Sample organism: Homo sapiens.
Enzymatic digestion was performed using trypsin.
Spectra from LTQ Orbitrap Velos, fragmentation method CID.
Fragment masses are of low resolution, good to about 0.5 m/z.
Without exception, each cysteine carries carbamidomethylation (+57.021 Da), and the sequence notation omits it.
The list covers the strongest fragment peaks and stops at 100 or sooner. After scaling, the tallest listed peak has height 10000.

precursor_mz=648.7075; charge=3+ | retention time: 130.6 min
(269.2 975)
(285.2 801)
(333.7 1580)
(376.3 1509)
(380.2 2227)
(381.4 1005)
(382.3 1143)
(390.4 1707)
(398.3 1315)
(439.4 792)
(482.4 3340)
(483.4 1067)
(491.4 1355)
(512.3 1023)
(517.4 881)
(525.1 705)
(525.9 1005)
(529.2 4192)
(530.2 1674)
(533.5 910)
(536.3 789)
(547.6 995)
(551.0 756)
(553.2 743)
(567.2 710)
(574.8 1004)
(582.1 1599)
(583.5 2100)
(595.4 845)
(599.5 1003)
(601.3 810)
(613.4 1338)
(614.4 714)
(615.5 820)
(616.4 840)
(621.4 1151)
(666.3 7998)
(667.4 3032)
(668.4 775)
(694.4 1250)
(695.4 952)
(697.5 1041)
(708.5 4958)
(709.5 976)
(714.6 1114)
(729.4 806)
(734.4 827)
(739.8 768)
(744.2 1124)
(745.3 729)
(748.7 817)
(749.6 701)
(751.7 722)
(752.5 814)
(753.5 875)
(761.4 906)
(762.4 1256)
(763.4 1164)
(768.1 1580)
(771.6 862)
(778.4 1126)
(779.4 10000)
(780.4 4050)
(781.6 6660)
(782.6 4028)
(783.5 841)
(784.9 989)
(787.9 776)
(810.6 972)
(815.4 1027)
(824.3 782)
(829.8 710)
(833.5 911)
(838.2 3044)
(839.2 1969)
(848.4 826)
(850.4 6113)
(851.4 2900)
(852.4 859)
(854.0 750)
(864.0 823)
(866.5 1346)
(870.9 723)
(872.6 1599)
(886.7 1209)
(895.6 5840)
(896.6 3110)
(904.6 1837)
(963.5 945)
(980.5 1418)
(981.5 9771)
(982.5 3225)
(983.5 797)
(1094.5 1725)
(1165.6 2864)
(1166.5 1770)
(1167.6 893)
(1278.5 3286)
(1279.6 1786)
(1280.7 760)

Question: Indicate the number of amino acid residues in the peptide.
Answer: Length: 17 residues.

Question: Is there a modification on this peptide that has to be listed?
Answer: Yes, it is modified: a heavy SILAC label on R4 and a heavy SILAC label on K17.

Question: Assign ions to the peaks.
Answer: 269.2 -> y2; 382.3 -> y3; 529.2 -> y4; 850.4 -> y7; 482.4 -> y8 2+; 872.6 -> y15 2+; 866.5 -> b8; 981.5 -> b9; 491.4 -> b9 2+; 1094.5 -> b10; 708.5 -> b13 2+; 838.2 -> b15 2+; 895.6 -> b16 2+; 512.3 -> y4-NH3; 567.2 -> a5; 333.7 -> b6 2+ or y5 2+; 390.4 -> b7 2+ or y6 2+; 583.5 -> y10 2+ or b11 2+; 666.3 -> y5 or b6; 761.4 -> b7-H2O or y6-H2O; 762.4 -> b7-NH3 or y6-NH3; 779.4 -> y6 or b7; 963.5 -> y8 or b9-H2O; 1165.6 -> y10 or b11; 1278.5 -> y11 or b12; 530.2 -> y4 13C; 851.4 -> y7 13C; 982.5 -> b9 13C

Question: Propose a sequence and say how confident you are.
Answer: SILR(+10.01)DALSDLALHFLNK(+8.01) - 0.99

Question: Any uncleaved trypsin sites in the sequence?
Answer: The peptide contains none.

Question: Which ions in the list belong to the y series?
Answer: y2, y3, y4, y7, y8 and y15.

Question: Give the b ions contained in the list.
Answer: b8, b9, b10, b13, b15 and b16.